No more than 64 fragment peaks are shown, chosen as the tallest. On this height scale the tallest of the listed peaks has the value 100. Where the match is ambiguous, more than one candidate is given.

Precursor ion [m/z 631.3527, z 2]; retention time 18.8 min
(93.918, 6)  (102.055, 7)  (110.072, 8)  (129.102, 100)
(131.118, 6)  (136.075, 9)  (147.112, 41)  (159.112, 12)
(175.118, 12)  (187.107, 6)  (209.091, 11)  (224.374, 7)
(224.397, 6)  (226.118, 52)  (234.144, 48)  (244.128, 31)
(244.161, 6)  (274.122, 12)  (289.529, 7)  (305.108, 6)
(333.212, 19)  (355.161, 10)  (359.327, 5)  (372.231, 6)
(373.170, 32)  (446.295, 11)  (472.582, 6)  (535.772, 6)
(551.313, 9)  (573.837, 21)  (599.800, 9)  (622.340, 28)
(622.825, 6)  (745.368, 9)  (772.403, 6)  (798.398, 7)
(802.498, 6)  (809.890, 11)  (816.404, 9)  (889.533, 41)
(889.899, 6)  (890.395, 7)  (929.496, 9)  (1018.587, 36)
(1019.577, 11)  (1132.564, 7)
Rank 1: DKESGTVVIVSK [confident]
Elemental formula: C54H96N14O20
Theoretical neutral mass: 1260.6925 Da
Mass error: -1.3 ppm
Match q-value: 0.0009
Organism: Psylliodes chrysocephalus
Residues whose order the peaks leave open: G5-V8
Assigned peaks:
- y1-H2O+, 129.102
- b2-H2O+, 226.118
- y2+, 234.144
- y1+, 147.112
- y9+, 889.533
- b3+, 373.170
- b2+, 244.128
- precursor-H2O++, 622.340
- y11++, 573.837
- y3+, 333.212
- internal VS-CO, 159.112
- y4+, 446.295
- b3-H2O+, 355.161
- b9+, 929.496
- b8+, 816.404
- b8-H2O+, 798.398
- imm E, 102.055
- internal VS, 187.107
- y8+, 802.498

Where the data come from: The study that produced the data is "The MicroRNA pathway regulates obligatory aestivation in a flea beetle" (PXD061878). The sample derives from Psylliodes chrysocephalus. Sample details: material: whole body, adult females (pool of 4). Proteolytic enzyme: trypsin. Acquired on Q Exactive with HCD.